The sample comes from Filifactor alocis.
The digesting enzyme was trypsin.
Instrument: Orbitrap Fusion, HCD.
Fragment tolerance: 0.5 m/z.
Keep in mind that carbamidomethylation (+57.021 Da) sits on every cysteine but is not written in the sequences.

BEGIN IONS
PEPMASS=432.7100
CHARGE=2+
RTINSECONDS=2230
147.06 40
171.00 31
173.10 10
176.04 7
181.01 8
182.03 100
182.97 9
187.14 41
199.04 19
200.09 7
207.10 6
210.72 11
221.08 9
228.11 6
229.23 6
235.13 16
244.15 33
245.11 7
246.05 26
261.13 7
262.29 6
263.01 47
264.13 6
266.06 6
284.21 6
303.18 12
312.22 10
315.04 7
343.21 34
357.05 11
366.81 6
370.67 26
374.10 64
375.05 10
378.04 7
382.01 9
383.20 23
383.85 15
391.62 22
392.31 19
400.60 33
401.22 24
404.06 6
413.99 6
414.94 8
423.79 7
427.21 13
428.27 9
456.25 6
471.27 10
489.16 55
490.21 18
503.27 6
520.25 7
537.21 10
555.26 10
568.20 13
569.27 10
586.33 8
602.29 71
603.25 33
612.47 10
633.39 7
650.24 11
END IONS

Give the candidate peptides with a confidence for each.
DM(+15.99)IDAGVK, 99%

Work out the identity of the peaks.
602.29	y6
374.10	y4
489.16	y5
263.01	b2
147.06	y1
603.25	y6 13C
246.05	y2
490.21	y5 13C
303.18	y3
375.05	y4 13C
423.79	prec-H2O^2+
228.11	y2-H2O

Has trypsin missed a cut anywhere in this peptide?
None.

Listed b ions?
b2.

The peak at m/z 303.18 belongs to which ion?
m/z 303.18: y3, the last 3 residues (GVK), charge 1+.